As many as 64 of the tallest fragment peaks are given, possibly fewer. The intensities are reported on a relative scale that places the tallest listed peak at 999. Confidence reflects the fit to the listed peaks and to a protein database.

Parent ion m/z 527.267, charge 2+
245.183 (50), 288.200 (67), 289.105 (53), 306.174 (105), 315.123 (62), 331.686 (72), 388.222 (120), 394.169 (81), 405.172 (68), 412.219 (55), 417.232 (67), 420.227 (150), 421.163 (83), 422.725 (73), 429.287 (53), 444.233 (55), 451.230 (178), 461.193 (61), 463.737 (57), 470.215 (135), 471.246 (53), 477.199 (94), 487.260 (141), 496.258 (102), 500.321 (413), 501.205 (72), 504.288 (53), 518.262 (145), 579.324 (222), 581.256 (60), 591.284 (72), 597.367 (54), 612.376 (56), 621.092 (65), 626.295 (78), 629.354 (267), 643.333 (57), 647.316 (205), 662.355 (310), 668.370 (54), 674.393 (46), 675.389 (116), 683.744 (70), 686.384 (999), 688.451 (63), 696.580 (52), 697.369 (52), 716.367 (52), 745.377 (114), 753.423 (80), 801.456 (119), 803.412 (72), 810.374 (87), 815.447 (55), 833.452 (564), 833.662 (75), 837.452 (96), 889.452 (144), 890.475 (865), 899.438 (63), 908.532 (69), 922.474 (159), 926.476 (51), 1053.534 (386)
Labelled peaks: y4 (429.29), y5 +A (500.32), y6 +E (629.35), y7 +G (686.38), y8 +F (833.45), y8++ (417.23), y9 +G (890.48), b8 (810.37), y6-H2O++ (306.17), y7-H2O (668.37), y8-H2O (815.45), p-H2O++ (518.26), p (1053.53)
ID: YGFGEAGKPK
ID confidence: secure
Modified residues: none
Calculated mass: 1052.5291 Da
Matched intensity: 47%
Cleavages seen: 7 of 9
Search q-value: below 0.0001
From protein: Peptidyl-prolyl cis-trans isomerase FKBP5 (FKBP5, Q13451)
Position in protein: 223-232
Taxon: Homo sapiens
Precursor neutral mass: 1052.519 Da

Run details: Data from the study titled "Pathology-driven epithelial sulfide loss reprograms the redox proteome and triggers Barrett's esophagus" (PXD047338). The sample was taken from Homo sapiens. Biopsies lysed in HEN buffer with NBF-Cl; persulfidated proteins enriched (dimedone-based switch) or total proteome after methanol/chloroform precipitation; trypsin digestion, HLB desalting; nanoLC C18 gradient, timsTOF Pro 2 PASEF DDA; PEAKS Online. Experimental condition: material: esophageal biopsy. The protease here was trypsin. Mass spectrometer used: timsTOF Pro 2.